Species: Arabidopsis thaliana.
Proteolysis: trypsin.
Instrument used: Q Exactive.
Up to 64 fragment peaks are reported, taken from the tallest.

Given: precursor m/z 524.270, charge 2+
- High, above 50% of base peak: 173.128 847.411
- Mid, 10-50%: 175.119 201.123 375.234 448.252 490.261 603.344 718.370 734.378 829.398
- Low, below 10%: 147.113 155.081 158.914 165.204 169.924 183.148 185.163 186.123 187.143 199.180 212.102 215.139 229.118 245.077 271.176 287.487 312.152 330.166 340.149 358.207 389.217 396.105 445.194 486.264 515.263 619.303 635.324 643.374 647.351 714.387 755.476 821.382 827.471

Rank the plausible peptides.
SLEDLDSLR - confident

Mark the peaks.
y1 at 175.119; y3 at 375.234; y4 at 490.261; y5 at 603.344; y6 at 718.370; y7 at 847.411; b2 at 201.123; b3 at 330.166; b4 at 445.194; y2-NH3 at 271.176; y3-NH3 at 358.207; y7-H2O at 829.398; b3-H2O at 312.152; a2 at 173.128; prec-H2O(2+) at 515.263; int(DL) at 229.118; int(ED) at 245.077

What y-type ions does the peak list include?
y1, y3, y4, y5, y6 and y7.

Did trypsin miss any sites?
There are none.

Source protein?
(thale cress) hypothetical protein (AT9943_LOCUS11890, A0A7G2ESJ9), residues 175 to 183 (not unique: other genes encoding it, 10).